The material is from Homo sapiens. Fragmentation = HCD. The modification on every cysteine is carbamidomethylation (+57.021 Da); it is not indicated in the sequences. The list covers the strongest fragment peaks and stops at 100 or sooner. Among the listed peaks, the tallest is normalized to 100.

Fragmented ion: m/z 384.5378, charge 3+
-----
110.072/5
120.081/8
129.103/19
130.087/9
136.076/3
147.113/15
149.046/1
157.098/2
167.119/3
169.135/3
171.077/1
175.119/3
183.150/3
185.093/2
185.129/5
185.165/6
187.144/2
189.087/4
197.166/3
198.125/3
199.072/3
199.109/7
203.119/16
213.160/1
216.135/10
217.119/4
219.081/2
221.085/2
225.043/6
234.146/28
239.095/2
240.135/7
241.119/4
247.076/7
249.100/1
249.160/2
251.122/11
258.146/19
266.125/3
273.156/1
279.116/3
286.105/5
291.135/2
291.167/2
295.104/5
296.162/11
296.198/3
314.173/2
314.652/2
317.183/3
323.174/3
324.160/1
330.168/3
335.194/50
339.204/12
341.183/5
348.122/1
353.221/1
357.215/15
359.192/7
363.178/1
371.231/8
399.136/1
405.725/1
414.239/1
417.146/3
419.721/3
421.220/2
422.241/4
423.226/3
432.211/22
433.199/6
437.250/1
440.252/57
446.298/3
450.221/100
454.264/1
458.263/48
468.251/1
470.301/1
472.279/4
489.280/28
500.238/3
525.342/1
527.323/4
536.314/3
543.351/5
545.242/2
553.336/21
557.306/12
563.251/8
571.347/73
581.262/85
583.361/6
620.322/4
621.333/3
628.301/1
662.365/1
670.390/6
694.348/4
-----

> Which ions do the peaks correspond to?
mz,ion
147.113,y1
234.146,y2
335.194,y3
450.221,y4
581.262,y5
291.135,y5^2+
694.348,y6
258.146,b2
357.215,b3
458.263,b4
571.347,b5
129.103,y1-H2O
130.087,y1-NH3
216.135,y2-H2O
217.119,y2-NH3
317.183,y3-H2O
432.211,y4-H2O
433.199,y4-NH3
563.251,y5-H2O
240.135,b2-H2O
241.119,b2-NH3
339.204,b3-H2O
440.252,b4-H2O
553.336,b5-H2O
543.351,a5
171.077,internal TS-H2O
189.087,internal TS
219.081,internal MD-CO
247.076,internal MD
330.168,internal EVT
348.122,internal MDT

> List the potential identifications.
KEVTLMDTSK - 99%

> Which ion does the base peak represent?
The ion y4 gives the peak at m/z 450.221; it corresponds to the last 4 residues (DTSK), charge 1+.

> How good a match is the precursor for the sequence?
That is an error of +1.0 ppm, since the calculated m/z is 384.5374.

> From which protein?
Ephrin type-A receptor 1 (EPHA1, P21709), residues 26 to 35.

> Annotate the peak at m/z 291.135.
The annotation at m/z 291.135 is y5^2+, which stands for the last 5 residues (MDTSK), charge 2+.